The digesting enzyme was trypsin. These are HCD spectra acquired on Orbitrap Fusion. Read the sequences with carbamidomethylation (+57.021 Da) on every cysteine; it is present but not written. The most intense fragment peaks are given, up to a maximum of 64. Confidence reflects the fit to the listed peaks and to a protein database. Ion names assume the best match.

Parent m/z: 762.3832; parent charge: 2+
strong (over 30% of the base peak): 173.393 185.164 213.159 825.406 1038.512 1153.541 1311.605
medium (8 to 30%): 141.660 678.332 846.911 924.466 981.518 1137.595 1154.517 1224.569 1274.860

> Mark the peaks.
678.332 y6, 825.406 y7, 924.466 y8, 1038.512 y10, 1153.541 y11, 1224.569 y12, 1311.605 y13, 213.159 b2, 185.164 a2

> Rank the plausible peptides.
LVSADGGVFNFGNAR [0.99]

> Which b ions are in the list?
b2.

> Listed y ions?
y6, y7, y8, y10, y11, y12 and y13.

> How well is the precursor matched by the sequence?
Taking 762.3837 as the calculated m/z, the error equals -0.7 ppm.